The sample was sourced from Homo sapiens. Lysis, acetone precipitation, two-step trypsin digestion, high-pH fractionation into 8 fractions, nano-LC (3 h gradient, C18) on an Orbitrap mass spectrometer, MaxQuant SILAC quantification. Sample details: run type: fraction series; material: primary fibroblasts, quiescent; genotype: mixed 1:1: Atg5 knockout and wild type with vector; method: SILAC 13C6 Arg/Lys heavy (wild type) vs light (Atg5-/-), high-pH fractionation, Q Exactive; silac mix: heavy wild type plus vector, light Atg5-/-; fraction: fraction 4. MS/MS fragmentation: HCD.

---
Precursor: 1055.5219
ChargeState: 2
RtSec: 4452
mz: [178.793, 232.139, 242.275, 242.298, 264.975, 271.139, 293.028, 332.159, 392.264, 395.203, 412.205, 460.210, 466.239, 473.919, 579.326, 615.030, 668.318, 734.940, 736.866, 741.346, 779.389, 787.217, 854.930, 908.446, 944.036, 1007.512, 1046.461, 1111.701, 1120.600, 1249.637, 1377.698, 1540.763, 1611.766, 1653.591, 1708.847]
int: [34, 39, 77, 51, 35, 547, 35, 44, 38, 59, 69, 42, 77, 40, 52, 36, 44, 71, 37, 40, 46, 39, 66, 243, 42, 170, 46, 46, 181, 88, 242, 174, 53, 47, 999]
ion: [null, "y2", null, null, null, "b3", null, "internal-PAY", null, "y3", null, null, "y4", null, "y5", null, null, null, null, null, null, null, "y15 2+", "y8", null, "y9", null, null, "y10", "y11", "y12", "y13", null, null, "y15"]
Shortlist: {"AAQMPAYQELVEEAIAYGR": "very strong"}
Mods: none | Calculated monoisotopic mass: 2109.0201 Da | Intensity explained: 75% | Source protein: Transaldolase (TALDO1, P37837) | Location: 52-70 | Observed mass: 2109.029 Da